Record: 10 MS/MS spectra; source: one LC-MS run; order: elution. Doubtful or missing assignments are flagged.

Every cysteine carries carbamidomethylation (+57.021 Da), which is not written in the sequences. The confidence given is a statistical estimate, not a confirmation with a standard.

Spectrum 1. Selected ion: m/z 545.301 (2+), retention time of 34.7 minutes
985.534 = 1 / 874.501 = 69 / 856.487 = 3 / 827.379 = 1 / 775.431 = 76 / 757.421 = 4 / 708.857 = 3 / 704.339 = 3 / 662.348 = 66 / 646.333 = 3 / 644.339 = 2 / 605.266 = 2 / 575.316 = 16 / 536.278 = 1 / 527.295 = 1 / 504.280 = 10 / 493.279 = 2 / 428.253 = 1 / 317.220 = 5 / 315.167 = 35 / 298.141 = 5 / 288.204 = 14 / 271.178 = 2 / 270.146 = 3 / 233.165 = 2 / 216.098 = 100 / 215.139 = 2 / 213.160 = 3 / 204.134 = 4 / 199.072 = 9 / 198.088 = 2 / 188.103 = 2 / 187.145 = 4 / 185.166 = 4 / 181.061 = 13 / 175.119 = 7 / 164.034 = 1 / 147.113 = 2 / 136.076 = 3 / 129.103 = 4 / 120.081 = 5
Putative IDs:
- SQVLSASEIR 99%
Intensity explained: 87%
Taxon: Homo sapiens
Ion assignments:
ion	m/z
y1	175.12
internal-VL-28	185.17
a2	188.10
b2-18	198.09
b2-17	199.07
internal-VL	213.16
b2	216.10
y2-17	271.18
y2	288.20
b3-17	298.14
b3	315.17
b4	428.25
y4	504.28
y5	575.32
y6-18	644.34
y6	662.35
y7-18	757.42
y7	775.43
y8-18	856.49
y8	874.50
y9-17	985.53

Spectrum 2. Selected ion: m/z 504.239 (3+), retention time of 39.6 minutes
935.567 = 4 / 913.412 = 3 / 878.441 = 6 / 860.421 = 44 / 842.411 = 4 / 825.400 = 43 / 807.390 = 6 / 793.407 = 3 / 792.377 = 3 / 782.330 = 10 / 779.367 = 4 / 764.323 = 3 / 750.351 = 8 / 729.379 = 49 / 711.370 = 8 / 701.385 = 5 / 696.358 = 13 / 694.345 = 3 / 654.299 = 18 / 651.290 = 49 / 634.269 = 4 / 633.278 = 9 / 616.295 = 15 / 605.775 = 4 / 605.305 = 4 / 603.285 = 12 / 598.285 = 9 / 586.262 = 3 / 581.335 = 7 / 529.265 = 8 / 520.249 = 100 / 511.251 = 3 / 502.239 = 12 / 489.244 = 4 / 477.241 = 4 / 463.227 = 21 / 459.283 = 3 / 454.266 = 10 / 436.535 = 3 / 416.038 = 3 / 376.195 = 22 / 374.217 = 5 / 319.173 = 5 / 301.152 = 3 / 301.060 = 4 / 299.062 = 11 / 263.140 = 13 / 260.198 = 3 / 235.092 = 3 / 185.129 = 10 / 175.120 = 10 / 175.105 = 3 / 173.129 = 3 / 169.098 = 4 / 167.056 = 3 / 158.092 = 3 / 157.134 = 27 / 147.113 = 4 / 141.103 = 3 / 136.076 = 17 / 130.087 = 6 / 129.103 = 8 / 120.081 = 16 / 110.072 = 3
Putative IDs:
- KGDLDSLMMGSGSGR 99%
Intensity explained: 56%
Taxon: Homo sapiens
Ion assignments:
ion	m/z
y1-17	158.09
b2-17	169.10
y1	175.12
b3	301.15
y3	319.17
y4	376.20
y5	463.23
y6-18	502.24
b5-18	511.25
y6	520.25
b5	529.27
b6-18	598.29
b6	616.30
y7-18	633.28
y7-17	634.27
y7	651.29
a7	701.39
b7-18	711.37
b7	729.38
y8-18	764.32
y8	782.33
b8-18	842.41
b8	860.42

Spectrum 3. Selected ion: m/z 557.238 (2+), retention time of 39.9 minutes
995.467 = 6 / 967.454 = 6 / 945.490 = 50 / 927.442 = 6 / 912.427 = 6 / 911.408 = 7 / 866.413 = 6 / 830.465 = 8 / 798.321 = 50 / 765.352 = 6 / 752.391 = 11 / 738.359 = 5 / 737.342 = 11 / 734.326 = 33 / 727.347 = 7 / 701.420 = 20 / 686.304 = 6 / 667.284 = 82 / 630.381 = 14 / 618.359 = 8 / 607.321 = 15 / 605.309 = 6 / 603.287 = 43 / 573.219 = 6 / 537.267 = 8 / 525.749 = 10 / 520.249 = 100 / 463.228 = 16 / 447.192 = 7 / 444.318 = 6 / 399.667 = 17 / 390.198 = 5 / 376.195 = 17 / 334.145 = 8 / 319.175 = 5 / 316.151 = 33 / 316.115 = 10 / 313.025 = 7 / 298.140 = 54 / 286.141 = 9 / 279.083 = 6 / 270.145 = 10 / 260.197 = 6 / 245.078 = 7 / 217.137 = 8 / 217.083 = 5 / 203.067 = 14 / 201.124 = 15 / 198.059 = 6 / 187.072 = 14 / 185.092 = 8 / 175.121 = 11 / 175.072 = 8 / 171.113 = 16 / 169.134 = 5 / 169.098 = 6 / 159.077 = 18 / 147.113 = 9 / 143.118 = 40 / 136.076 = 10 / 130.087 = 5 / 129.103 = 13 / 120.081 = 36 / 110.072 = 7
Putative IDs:
- DSLMM[+15.9949]GSGSGR 99%
Intensity explained: 52%
Taxon: Homo sapiens
Ion assignments:
ion	m/z
a2	175.07
y1	175.12
internal-SL	201.12
b2	203.07
internal-MM[+15.9949]	279.08
b3-18	298.14
b3	316.15
y3	319.18
y7(2+)	334.15
y4	376.20
y8(2+)	399.67
b4	447.19
y5	463.23
y6	520.25
y7-64	603.29
y7	667.28
y8-64	734.33
y8	798.32
y9	911.41

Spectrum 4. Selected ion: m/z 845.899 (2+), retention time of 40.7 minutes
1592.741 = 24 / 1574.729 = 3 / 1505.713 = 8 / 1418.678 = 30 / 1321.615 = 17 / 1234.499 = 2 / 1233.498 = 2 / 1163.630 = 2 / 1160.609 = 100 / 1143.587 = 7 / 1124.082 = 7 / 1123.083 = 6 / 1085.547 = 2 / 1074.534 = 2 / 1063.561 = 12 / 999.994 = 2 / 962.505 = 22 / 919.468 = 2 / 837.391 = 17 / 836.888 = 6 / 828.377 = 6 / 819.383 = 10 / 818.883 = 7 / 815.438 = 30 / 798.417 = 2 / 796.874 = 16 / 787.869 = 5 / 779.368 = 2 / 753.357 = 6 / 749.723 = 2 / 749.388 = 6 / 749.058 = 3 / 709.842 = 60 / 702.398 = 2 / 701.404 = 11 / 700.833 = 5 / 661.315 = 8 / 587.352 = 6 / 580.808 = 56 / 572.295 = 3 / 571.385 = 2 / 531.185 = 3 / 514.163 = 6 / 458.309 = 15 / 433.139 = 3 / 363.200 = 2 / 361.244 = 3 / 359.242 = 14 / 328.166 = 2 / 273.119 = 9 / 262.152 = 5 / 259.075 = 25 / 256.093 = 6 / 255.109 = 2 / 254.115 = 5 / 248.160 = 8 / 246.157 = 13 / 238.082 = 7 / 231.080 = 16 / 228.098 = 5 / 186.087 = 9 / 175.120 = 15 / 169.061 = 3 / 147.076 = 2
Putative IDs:
- [+42.0106]-GSSPCPTFNNEVLAR 99%
Intensity explained: 51%
Taxon: Homo sapiens
Ion assignments:
ion	m/z
b2-18	169.06
y1	175.12
y2	246.16
b3-18	256.09
y3	359.24
y4	458.31
b5	531.19
y10-17(2+)	572.30
y10(2+)	580.81
y5	587.35
y12-17(2+)	700.83
y6	701.40
y14-17(2+)	787.87
y7-17	798.42
y7	815.44
prec-18(2+)	836.89
prec-17(2+)	837.39
y8	962.51
y9	1063.56
y10-17	1143.59
y10	1160.61
b11	1233.50
b11+i	1234.50
y14-17	1574.73

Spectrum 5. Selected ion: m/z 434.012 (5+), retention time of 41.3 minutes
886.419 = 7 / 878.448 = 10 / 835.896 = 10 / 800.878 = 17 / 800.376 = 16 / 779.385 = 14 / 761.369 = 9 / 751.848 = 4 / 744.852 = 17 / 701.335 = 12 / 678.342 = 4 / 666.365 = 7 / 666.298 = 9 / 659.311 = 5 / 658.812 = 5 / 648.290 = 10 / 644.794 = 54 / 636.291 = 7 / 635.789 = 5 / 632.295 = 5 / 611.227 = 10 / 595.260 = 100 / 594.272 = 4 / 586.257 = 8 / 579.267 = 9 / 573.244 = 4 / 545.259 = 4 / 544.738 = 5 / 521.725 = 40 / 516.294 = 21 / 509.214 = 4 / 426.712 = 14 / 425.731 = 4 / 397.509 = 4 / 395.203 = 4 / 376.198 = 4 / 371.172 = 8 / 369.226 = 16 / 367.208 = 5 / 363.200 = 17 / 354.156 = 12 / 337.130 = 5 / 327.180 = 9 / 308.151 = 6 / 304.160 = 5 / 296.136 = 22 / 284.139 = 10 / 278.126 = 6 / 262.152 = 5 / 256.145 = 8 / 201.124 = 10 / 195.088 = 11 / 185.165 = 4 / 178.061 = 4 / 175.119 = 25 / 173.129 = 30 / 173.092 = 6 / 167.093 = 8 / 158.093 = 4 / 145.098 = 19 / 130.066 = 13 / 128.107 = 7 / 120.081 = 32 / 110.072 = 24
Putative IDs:
- VTGHPWSLVFCTSRDGFSL 90%
Intensity explained: 46%
Taxon: Homo sapiens
Ion assignments:
ion	m/z
Imm-H	110.07
Imm-F	120.08
a2	173.13
b2	201.12
b4	395.20
y9(2+)	521.73
y10-18(2+)	586.26
y10(2+)	595.26
y11-18(2+)	635.79
y11-17(2+)	636.29
y11(2+)	644.79
b6	678.34
y12(2+)	701.34
y13(2+)	744.85
b8	878.45
y15(2+)	886.42

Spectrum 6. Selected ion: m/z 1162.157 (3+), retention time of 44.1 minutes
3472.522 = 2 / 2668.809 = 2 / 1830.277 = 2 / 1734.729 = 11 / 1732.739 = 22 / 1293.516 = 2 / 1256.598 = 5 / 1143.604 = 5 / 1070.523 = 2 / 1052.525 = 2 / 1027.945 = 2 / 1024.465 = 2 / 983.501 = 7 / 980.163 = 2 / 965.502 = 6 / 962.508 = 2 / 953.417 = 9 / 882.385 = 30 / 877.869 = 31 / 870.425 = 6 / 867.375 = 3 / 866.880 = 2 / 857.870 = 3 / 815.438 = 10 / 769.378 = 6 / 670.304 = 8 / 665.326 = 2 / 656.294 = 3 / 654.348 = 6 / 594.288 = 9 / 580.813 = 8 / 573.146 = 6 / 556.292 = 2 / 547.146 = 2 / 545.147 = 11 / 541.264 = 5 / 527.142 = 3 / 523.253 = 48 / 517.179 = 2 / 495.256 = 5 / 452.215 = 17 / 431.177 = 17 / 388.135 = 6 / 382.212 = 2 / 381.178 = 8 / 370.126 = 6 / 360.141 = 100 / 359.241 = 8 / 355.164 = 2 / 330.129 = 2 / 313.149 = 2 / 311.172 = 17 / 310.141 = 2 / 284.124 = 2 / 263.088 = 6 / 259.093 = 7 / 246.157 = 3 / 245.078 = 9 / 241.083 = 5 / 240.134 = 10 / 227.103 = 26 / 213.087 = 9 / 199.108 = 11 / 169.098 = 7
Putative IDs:
- LPSQVEDTLSGEEGN[+0.9840]EEEEEEEAAPDPAAAPED 45%
- LPSQVEDTLSGEEGNEEEEEEEAAPDPAAAPED with an M+1 precursor 45%
Taxon: Homo sapiens
Ion assignments (top candidate):
ion	m/z
internal-AAP	240.13
y2-18	245.08
y2	263.09
internal-APD	284.12
internal-PDP	310.14
internal-PAAA	311.17
internal-PSQ	313.15
internal-EEA	330.13
internal-AAPD	355.16
y3	360.14
internal-EEE-18	370.13
internal-APDP	381.18
internal-EEE	388.14
y4	431.18
internal-PDPAA	452.22
internal-EEEE	517.18
internal-PDPAAA	523.25
internal-PSQVE	541.26
b6	654.35
y7	670.30
b7	769.38
b8	870.43
y9	882.39
y10	953.42
b9-18	965.50
b9	983.50
y11	1024.47
b10-18	1052.53
b10	1070.52
b12	1256.60

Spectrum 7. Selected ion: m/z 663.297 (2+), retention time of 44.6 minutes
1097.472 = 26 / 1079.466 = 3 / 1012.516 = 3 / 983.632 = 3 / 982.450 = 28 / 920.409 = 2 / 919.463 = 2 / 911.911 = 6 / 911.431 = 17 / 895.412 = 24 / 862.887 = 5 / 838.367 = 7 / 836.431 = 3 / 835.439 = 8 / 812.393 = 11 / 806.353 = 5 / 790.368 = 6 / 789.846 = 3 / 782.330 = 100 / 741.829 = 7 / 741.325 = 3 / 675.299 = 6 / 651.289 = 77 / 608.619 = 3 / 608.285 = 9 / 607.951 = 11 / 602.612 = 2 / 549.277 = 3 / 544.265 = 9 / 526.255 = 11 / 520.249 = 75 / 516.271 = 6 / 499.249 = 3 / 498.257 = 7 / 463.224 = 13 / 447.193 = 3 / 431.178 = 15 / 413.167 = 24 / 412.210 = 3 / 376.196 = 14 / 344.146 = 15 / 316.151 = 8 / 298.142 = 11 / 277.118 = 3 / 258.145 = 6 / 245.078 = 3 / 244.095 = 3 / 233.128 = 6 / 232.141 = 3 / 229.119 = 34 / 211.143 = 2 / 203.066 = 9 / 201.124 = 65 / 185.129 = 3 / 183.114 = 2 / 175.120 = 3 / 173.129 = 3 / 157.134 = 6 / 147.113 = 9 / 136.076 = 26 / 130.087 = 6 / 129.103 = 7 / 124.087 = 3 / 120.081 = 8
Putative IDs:
- DLDSLMMGSGSGR 99%
Intensity explained: 71%
Taxon: Homo sapiens
Ion assignments:
ion	m/z
y1	175.12
a2	201.12
internal-DS	203.07
b2	229.12
y2	232.14
a3	316.15
b3	344.15
y4	376.20
b4-18	413.17
b4	431.18
internal-DSLM	447.19
y5	463.22
a5	516.27
y6	520.25
b5-18	526.26
b5	544.27
y7	651.29
b6	675.30
y8	782.33
b7	806.35
y9	895.41
y10	982.45
y11-18	1079.47
y11	1097.47

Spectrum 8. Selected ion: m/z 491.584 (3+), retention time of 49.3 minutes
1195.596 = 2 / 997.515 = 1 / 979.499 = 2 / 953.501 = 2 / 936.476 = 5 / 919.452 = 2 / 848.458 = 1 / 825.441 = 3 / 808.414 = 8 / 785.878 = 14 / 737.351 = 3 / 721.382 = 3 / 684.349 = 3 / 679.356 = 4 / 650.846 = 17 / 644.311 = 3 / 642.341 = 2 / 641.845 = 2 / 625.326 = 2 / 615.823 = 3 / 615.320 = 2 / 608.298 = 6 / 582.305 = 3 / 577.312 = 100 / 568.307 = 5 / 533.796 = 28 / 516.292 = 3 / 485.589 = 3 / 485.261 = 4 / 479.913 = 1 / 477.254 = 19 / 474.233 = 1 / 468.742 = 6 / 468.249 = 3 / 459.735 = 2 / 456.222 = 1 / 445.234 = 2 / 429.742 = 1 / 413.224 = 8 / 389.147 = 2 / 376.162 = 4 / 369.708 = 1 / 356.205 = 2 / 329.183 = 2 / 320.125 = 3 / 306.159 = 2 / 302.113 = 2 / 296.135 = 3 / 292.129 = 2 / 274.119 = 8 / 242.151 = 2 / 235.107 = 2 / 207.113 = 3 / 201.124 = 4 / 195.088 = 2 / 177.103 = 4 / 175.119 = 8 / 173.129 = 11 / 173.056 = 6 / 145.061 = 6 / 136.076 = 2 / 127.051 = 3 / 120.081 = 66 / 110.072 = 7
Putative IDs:
- DGFSLQSLYRRM 99%
Intensity explained: 78%
Taxon: Homo sapiens
Ion assignments:
ion	m/z
Imm-F	120.08
Imm-Y	136.08
a2	145.06
b2	173.06
internal-SL-28	173.13
internal-SL	201.12
internal-FS-28	207.11
internal-FS	235.11
internal-LQ	242.15
a3	292.13
b3-18	302.11
y2	306.16
b3	320.13
internal-SLQ	329.18
y5(2+)	369.71
b4-18	389.15
y6(2+)	413.22
y3-17	445.23
y7-18(2+)	468.25
y7-17(2+)	468.74
y7(2+)	477.25
y8(2+)	533.80
y9-18(2+)	568.31
y9(2+)	577.31
y4-17	608.30
y4	625.33
y10-18(2+)	641.85
y10-18(2+)+i	642.34
y10(2+)	650.85
y11(2+)	679.36
y5-17	721.38
y6-17	808.41
y6	825.44
y7-17	936.48
y7	953.50

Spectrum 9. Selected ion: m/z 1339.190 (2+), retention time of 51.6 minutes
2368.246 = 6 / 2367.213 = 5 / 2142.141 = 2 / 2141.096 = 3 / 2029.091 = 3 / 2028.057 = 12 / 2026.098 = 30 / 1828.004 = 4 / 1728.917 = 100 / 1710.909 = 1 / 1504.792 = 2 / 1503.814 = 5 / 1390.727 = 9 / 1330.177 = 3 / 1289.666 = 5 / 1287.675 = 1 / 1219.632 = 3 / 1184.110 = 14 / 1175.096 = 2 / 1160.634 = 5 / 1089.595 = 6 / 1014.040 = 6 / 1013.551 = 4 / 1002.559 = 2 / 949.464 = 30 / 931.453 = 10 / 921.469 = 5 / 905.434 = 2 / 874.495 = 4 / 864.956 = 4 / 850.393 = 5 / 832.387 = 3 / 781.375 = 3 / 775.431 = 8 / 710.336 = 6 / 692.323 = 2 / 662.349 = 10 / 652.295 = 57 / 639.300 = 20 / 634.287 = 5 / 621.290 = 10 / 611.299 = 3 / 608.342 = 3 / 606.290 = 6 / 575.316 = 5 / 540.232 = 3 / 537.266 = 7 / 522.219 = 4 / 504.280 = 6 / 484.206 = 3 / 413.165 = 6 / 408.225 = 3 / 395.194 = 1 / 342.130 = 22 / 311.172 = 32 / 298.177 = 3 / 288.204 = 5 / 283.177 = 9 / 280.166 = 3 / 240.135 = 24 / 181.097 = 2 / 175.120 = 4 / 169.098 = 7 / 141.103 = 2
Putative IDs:
- PAAAPEDPTVPQLTEASQVLSASEIR 99%
Intensity explained: 87%
Taxon: Homo sapiens
Ion assignments:
ion	m/z
a2	141.10
b2	169.10
y1	175.12
b3	240.14
internal-PTV-18	280.17
a4	283.18
y2	288.20
internal-PTV	298.18
b4	311.17
internal-PED	342.13
b5	408.23
internal-APED	413.17
y4	504.28
b6	537.27
internal-PEDPT	540.23
y5	575.32
b7-18	634.29
internal-PEDPTV	639.30
b7	652.30
y6	662.35
y7	775.43
b9-18	832.39
b9	850.39
y16(2+)	864.96
y8	874.50
a10	921.47
b10-18	931.45
b10	949.46
y9	1002.56
y19(2+)	1013.55
y10	1089.60
y11	1160.63
y22-18(2+)	1175.10
y22(2+)	1184.11
y23(2+)	1219.63
b13	1287.68
y12	1289.67
prec-18(2+)	1330.18
y13	1390.73
y14	1503.81
y16-18	1710.91
y16	1728.92
y17	1828.00
y19	2026.10
y20	2141.10
y22	2367.21

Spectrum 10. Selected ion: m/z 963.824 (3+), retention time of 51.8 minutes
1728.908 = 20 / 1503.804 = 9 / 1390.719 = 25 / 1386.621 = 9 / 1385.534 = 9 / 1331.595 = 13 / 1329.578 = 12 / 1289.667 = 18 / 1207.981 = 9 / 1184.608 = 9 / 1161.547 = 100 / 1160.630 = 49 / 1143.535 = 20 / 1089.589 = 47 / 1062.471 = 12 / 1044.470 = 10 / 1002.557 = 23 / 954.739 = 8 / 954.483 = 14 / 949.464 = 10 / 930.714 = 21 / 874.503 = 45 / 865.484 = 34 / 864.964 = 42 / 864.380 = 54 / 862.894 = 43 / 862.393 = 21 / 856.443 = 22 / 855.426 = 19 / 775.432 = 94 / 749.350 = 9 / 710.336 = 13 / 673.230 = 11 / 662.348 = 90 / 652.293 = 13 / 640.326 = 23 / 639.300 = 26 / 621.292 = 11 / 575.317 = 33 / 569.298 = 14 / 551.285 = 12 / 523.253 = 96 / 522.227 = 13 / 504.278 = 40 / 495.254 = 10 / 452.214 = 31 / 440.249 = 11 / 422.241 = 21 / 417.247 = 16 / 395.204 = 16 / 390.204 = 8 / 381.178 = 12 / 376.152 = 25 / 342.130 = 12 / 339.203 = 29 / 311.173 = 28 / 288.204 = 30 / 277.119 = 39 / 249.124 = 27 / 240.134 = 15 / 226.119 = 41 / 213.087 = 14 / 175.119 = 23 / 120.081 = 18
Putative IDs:
- PDPAAAPEDPTVPQLTEASQVLSASEIR 99%
Intensity explained: 71%
Taxon: Homo sapiens
Ion assignments:
ion	m/z
y1	175.12
b2	213.09
internal-PQ	226.12
internal-PAA	240.13
y2	288.20
internal-PAAA	311.17
internal-PQL	339.20
internal-PED	342.13
b4	381.18
y3	417.25
internal-PQLT	440.25
b5	452.21
a6	495.25
y4	504.28
b6	523.25
internal-PQLTE	569.30
y5	575.32
internal-PEDPTV	639.30
y6	662.35
b8	749.35
y7	775.43
y16-17(2+)	856.44
b9	864.38
y16(2+)	864.96
y8	874.50
y9	1002.56
b11-18	1044.47
b11	1062.47
y10	1089.59
b12-18	1143.54
y11	1160.63
b12	1161.55
y12	1289.67
y13	1390.72
y14	1503.80
y16	1728.91

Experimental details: Sample: Homo sapiens. Acquired with HCD fragmentation.